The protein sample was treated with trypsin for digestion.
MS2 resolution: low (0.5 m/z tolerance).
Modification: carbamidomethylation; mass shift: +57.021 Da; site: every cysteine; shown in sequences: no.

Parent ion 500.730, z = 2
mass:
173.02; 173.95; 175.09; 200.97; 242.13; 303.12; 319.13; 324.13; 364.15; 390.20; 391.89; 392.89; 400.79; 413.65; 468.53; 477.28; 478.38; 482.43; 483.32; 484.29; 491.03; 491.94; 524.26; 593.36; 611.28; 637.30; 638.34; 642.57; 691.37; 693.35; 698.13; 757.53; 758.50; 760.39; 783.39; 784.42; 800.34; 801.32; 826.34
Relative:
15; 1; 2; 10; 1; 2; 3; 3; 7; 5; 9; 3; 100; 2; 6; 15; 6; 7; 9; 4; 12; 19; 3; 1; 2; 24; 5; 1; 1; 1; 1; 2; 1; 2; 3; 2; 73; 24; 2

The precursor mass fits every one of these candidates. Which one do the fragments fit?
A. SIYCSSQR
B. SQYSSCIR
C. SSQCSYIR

A, peptide SIYCSSQR. Matches (b and y ions) = 14 for A, 3 for B and 5 for C.

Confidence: 0.99
Marked peaks: 173.02 (a2), 175.09 (y1), 200.97 (b2), 319.13 (y5++), 364.15 (b3), 390.20 (y3), 391.89 (y6-H2O++), 400.79 (y6++), 477.28 (y4), 478.38 (y4 iso1), 491.94 (precursor-H2O++), 524.26 (b4), 611.28 (b5), 637.30 (y5), 638.34 (y5 iso1), 783.39 (y6-NH3), 784.42 (y6-NH3 iso1), 800.34 (y6), 801.32 (y6 iso1), 826.34 (b7)